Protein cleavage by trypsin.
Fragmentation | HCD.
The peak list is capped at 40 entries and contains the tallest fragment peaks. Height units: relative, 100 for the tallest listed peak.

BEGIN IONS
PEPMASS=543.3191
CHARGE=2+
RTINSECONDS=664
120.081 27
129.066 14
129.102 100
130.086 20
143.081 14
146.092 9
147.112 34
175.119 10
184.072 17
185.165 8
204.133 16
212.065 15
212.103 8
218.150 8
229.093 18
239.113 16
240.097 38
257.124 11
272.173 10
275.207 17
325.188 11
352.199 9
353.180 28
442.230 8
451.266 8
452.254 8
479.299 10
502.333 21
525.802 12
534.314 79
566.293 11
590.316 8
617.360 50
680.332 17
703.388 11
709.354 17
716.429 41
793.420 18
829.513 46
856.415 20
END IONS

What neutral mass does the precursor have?
1084.624 Da, which is the difference m/z − 1.00728 multiplied by 2.

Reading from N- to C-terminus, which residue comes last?
K (lysine).

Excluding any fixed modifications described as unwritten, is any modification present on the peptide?
No.

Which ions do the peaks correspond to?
[(129.102, "y(1)-H2O"), (130.086, "y(1)-NH3"), (147.112, "y(1)"), (239.113, "b(2)-H2O"), (240.097, "b(2)-NH3"), (257.124, "b(2)"), (275.207, "y(2)"), (352.199, "b(3)-H2O"), (353.180, "b(3)-NH3"), (442.230, "internal LVDN"), (451.266, "b(4)-H2O"), (452.254, "b(4)-NH3"), (502.333, "y(4)"), (534.314, "precursor-H2O^2"), (566.293, "b(5)-H2O"), (617.360, "y(5)"), (680.332, "b(6)-H2O"), (716.429, "y(6)"), (793.420, "b(7)-H2O"), (829.513, "y(7)")]

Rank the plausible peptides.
{"QQLVDNLKK": "99%"}

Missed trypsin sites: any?
No cut occurred after K8, so the count is 1.

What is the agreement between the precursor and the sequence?
The calculated m/z comes out at 543.3193, for an error of -0.4 ppm.

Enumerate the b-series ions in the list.
b2.

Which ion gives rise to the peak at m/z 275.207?
For m/z 275.207, the assignment is y(2): the last 2 residues (KK), charge 1+.